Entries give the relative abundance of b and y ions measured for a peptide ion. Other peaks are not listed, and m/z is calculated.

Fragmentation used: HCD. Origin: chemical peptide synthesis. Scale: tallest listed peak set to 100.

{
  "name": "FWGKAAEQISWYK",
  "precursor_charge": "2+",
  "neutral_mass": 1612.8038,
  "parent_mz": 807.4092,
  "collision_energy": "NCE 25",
  "data": [[310.176,25,"y2"],[334.155,50,"b2"],[583.287,25,"y4"],[640.835,100,"y11(2+)"],[733.875,50,"y12(2+)"],[790.388,25,"b7"],[953.473,25,"y7"],[1024.510,50,"y8"],[1095.547,75,"y9"],[1280.663,50,"y11"]]
}

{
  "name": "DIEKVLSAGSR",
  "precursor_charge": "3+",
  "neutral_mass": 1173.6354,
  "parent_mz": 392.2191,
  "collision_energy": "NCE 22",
  "data": [[175.119,3,"y1"],[195.608,8,"y4(2+)"],[229.118,25,"b2"],[239.124,11,"y5(2+)"],[262.151,6,"y2"],[295.666,1,"y6(2+)"],[319.172,57,"y3"],[358.161,3,"b3"],[390.210,50,"y4"],[393.224,2,"b7(2+)"],[409.248,16,"y8(2+)"],[473.769,100,"y9(2+)"],[477.242,88,"y5"],[486.256,9,"b4"],[585.324,37,"b5"],[590.326,26,"y6"],[689.394,26,"y7"],[698.408,15,"b6"],[785.440,6,"b7"]]
}

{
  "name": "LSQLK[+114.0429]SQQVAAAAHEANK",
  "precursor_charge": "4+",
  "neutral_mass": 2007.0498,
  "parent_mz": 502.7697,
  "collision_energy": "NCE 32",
  "data": [[147.113,16,"y1"],[201.123,30,"b2"],[261.156,13,"y2"],[271.140,13,"y8(3+)"],[299.651,14,"y5(2+)"],[329.182,29,"b3"],[332.193,15,"y3"],[335.169,14,"y6(2+)"],[342.706,2,"b5(2+)"],[370.688,24,"y7(2+)"],[386.222,3,"b6(2+)"],[406.206,41,"y8(2+)"],[441.725,70,"y9(2+)"],[450.251,2,"b7(2+)"],[461.235,28,"y4"],[491.259,38,"y10(2+)"],[514.280,3,"b8(2+)"],[522.938,4,"y14(3+)"],[555.289,13,"y11(2+)"],[559.629,4,"b15(3+)"],[560.632,6,"y15(3+)"],[598.294,39,"y5"],[619.318,3,"y12(2+)"],[632.329,5,"y17(3+)"],[662.834,18,"y13(2+)"],[669.331,50,"y6"],[684.404,9,"b5"],[740.369,59,"y7"],[771.436,3,"b6"],[783.903,12,"y14(2+)"],[811.406,76,"y8"],[840.445,8,"y15(2+)"],[882.443,100,"y9"],[899.495,3,"b7"],[981.511,19,"y10"],[1109.570,7,"y11"]]
}

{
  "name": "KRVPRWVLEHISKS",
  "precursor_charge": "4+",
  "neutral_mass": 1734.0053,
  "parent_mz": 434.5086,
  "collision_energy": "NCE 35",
  "data": [[106.050,23,"y1"],[217.634,1,"y4(2+)"],[234.145,13,"y2"],[285.203,2,"b2"],[286.164,10,"y5(2+)"],[308.196,1,"b7(3+)"],[319.216,5,"b5(2+)"],[321.177,16,"y3"],[412.256,3,"b6(2+)"],[434.261,15,"y4"],[434.591,23,"b10(3+)"],[461.790,14,"b7(2+)"],[484.277,2,"y12(3+)"],[501.297,17,"b12(3+)"],[518.332,18,"b8(2+)"],[543.995,6,"b13(3+)"],[571.320,4,"y5"],[582.854,100,"b9(2+)"],[651.383,54,"b10(2+)"],[707.925,6,"b11(2+)"],[751.441,3,"b12(2+)"]]
}

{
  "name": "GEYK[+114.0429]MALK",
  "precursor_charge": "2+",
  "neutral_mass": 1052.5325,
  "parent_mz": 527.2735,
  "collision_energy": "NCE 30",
  "data": [[147.113,53,"y1"],[187.071,46,"b2"],[260.197,29,"y2"],[331.234,26,"y3"],[350.135,4,"b3"],[434.241,69,"y6(2+)"],[462.274,56,"y4"],[498.763,31,"y7(2+)"],[592.273,6,"b4"],[704.412,66,"y5"],[723.313,4,"b5"],[794.350,9,"b6"],[867.476,100,"y6"],[907.434,10,"b7"],[996.518,1,"y7"]]
}

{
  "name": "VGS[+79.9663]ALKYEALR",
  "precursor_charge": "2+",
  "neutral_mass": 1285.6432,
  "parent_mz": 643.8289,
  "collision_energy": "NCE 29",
  "data": [[157.097,4,"b2"],[175.119,32,"y1"],[288.203,5,"y2"],[324.096,5,"b3"],[359.240,21,"y3"],[390.224,16,"y6(2+)"],[446.766,3,"y7(2+)"],[482.285,25,"y8(2+)"],[488.283,20,"y4"],[565.784,6,"y9(2+)"],[594.295,8,"y10(2+)"],[636.312,4,"b6"],[651.346,100,"y5"],[779.441,77,"y6"],[892.525,42,"y7"],[963.562,23,"y8"],[1112.539,4,"b10"]]
}

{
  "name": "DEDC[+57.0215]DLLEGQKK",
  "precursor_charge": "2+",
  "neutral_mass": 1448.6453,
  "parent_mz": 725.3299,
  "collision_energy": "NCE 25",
  "data": [[147.113,16,"y1"],[245.077,29,"b2"],[275.208,15,"y2"],[360.104,22,"b3"],[403.266,4,"y3"],[460.288,51,"y4"],[520.134,7,"b4"],[545.782,71,"y9(2+)"],[589.330,45,"y5"],[603.295,100,"y10(2+)"],[635.161,28,"b5"],[667.816,79,"y11(2+)"],[702.414,51,"y6"],[748.245,28,"b6"],[815.499,43,"y7"],[861.329,15,"b7"],[930.525,37,"y8"],[990.372,13,"b8"],[1047.394,2,"b9"],[1090.556,24,"y9"],[1175.452,5,"b10"],[1205.583,33,"y10"],[1303.547,2,"b11"]]
}

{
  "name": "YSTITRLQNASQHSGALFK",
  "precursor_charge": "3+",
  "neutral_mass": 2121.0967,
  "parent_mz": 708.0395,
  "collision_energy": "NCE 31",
  "data": [[147.113,55,"y1"],[251.103,35,"b2"],[294.181,30,"y2"],[352.150,5,"b3"],[380.211,17,"y7(2+)"],[407.265,6,"y3"],[487.756,11,"y9(2+)"],[523.275,10,"y10(2+)"],[535.324,14,"y5"],[622.356,44,"y6"],[644.326,3,"y12(2+)"],[722.383,4,"b6"],[750.881,14,"b13(2+)"],[759.415,47,"y7"],[794.397,12,"b14(2+)"],[822.908,17,"b15(2+)"],[829.442,38,"y15(2+)"],[858.427,59,"b16(2+)"],[885.984,22,"y16(2+)"],[887.473,16,"y8"],[914.969,44,"b17(2+)"],[936.508,100,"y17(2+)"],[963.526,13,"b8"],[974.505,33,"y9"],[980.024,92,"y18(2+)"],[988.503,17,"b18(2+)"],[1045.542,5,"y10"],[1077.569,6,"b9"],[1148.606,5,"b10"],[1159.585,6,"y11"],[1363.696,11,"b12"]]
}